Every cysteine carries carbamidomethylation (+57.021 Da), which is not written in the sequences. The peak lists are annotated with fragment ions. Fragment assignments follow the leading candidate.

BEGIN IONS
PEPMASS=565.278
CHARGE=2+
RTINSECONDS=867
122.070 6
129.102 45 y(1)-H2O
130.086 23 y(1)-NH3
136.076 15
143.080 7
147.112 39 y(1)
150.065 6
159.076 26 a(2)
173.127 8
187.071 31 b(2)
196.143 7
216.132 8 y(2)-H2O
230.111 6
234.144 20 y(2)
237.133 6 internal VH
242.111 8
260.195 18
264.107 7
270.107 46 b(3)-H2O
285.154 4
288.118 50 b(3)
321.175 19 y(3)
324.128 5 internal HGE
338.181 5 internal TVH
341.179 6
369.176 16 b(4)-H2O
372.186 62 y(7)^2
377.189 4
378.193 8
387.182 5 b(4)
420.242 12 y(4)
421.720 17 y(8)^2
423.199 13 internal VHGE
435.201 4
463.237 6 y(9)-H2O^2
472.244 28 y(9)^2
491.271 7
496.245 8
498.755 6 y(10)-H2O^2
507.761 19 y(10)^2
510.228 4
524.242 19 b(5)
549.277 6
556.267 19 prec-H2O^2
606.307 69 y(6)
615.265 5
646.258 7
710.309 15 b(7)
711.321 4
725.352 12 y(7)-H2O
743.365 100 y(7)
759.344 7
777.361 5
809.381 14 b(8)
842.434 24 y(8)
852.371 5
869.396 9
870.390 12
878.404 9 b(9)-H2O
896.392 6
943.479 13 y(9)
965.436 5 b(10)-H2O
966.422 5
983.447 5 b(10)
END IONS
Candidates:
1. DATVHGEVSSK: 0.99
Modifications: none; Molecular formula: C46H76N14O19; Intensity explained: 80%; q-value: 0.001; From protein: Protein disulfide-isomerase 2 (pdi-2, Q17770); Taxon: Caenorhabditis elegans; Cleavage: one end was not made by the enzyme; Order not fixed by the main ion series: G6-E7

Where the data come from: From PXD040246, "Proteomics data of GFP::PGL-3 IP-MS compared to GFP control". The sample was obtained from Caenorhabditis elegans. Enzyme: trypsin. Acquisition: HCD on Orbitrap Exploris 480.